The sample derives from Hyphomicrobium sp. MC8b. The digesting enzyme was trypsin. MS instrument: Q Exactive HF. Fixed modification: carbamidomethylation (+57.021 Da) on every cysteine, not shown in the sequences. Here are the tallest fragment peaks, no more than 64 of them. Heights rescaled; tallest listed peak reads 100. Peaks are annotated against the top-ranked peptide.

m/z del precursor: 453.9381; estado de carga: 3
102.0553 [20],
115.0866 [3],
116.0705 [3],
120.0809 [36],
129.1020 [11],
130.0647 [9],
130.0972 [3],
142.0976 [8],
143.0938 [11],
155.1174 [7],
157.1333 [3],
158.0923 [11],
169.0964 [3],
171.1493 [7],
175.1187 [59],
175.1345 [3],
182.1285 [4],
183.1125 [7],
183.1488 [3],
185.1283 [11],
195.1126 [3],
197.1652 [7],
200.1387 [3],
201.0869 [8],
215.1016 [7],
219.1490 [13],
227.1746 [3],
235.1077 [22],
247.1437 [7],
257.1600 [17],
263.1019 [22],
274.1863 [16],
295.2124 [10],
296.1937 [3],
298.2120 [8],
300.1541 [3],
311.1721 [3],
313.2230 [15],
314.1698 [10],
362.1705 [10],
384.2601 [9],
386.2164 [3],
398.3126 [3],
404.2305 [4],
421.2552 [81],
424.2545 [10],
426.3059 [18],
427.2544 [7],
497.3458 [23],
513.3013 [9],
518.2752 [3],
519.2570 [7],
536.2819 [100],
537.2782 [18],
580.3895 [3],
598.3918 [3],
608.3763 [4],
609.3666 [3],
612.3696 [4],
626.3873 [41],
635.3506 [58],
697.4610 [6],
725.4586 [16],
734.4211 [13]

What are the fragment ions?
175.1187 (y1 +R), 274.1863 (y2 +V), 421.2552 (y3 +F), 536.2819 (y4 +D), 635.3506 (y5 +V), 734.4211 (y6 +V), 200.1387 (b2 +KA), 313.2230 (b3 +I), 426.3059 (b4 +L), 497.3458 (b5 +A), 626.3873 (b6 +E), 725.4586 (b7 +V), 158.0923 (y1-NH3), 257.1600 (y2-NH3), 404.2305 (y3-NH3), 518.2752 (y4-H2O), 519.2570 (y4-NH3), 182.1285 (b2-H2O), 183.1125 (b2-NH3), 295.2124 (b3-H2O), 296.1937 (b3-NH3), 608.3763 (b6-H2O), 609.3666 (b6-NH3), 398.3126 (a4), 598.3918 (a6), 697.4610 (a7), 157.1333 (internal AI-CO), 185.1283 (internal AI), 201.0869 (internal AE), 215.1016 (internal VD), 219.1490 (internal FV-CO), 227.1746 (internal IL), 235.1077 (internal DF-CO), 247.1437 (internal FV), 263.1019 (internal DF), 298.2120 (internal AIL), 300.1541 (internal AEV), 314.1698 (internal LAE), 362.1705 (internal VDF), 427.2544 (internal ILAE), 102.0553 (imm E), 120.0809 (imm F)

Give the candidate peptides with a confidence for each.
{"KAILAEVVDFVR": 0.99}

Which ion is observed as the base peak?
That's y4 at m/z 536.2819, in other words the last 4 residues (DFVR), charge 1+.

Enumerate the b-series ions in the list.
b2, b3, b4, b5, b6 and b7.

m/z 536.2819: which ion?
Identity of m/z 536.2819: y4 - the last 4 residues (DFVR), charge 1+.